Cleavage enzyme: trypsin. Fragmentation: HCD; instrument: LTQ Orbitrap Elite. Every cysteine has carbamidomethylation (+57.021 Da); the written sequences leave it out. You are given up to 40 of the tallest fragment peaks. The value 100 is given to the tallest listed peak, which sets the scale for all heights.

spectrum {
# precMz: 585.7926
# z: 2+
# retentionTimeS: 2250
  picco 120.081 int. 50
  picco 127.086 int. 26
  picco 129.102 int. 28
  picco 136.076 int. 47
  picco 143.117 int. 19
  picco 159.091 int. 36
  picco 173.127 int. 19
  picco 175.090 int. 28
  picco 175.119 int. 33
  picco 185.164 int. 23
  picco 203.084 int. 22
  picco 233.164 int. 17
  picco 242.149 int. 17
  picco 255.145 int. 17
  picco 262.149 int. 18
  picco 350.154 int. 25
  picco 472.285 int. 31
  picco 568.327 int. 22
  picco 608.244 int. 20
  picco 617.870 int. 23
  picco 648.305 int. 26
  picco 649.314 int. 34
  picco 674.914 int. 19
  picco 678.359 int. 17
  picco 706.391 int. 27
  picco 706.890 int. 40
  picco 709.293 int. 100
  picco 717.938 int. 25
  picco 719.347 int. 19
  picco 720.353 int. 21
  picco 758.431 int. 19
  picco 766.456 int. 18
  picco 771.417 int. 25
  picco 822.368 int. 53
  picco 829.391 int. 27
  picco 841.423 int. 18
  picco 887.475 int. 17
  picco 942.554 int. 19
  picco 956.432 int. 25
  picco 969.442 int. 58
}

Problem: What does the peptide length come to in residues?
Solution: 9 residues in total.

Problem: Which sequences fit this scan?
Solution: LTDYFLQDR
P(correct): 98%
Could also be: none

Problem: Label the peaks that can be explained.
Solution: 175.119 is y1+, 678.359 is y5+, 841.423 is y6+, 956.432 is y7+, 120.081 is imm(F), 136.076 is imm(Y)